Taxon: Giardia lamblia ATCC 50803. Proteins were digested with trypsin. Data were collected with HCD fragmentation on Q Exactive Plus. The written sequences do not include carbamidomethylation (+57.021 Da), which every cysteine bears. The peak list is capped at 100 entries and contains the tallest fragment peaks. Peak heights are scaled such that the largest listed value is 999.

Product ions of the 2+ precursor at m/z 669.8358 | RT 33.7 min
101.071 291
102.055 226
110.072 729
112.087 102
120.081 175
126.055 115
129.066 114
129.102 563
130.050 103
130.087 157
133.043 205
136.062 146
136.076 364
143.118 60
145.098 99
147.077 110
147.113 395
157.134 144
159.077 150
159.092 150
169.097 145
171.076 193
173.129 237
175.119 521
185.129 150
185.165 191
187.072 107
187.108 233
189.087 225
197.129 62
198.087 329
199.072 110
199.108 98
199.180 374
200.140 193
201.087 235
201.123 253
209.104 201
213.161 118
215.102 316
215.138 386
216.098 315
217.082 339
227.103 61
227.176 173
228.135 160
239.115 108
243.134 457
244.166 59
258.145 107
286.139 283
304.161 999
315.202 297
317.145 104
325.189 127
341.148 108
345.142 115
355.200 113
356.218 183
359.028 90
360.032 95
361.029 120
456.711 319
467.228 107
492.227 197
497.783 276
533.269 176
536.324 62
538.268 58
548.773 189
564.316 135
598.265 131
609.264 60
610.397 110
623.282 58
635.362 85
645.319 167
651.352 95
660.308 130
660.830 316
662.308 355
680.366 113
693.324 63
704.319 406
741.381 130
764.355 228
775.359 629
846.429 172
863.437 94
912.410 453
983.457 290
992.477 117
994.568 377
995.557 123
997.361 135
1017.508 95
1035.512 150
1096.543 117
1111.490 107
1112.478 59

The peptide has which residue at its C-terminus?
The residue is arginine (R).

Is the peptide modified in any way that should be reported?
No, there is none to report.

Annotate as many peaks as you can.
  304.161 y2
  110.072 immonium H
  775.359 y7
  175.119 y1
  243.134 b2
  912.410 y8
  704.319 y6
  215.138 a2
  456.711 y8^2
  660.830 precursor-18^2
  983.457 y9
  286.139 internal-GEV
  102.055 a1
  492.227 y9^2
  548.773 y10^2
  356.218 b3
  1035.512 b10
  564.316 b5
  1096.543 y10
  112.087 immonium R-17
  1017.508 b10-18

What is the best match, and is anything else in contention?
ELIAHAGEVDER
Estimated probability: 99%

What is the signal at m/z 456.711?
The ion y8^2 gives the peak at m/z 456.711; it corresponds to the last 8 residues (HAGEVDER), charge 2+.

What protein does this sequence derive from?
Ankyrin repeat protein 1 (GL50803_0093011, A8BHY1, Giardia intestinalis), residues 851 to 862.

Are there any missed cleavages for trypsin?
No, none.

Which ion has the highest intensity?
m/z 304.161 = y2; the last 2 residues (ER), charge 1+.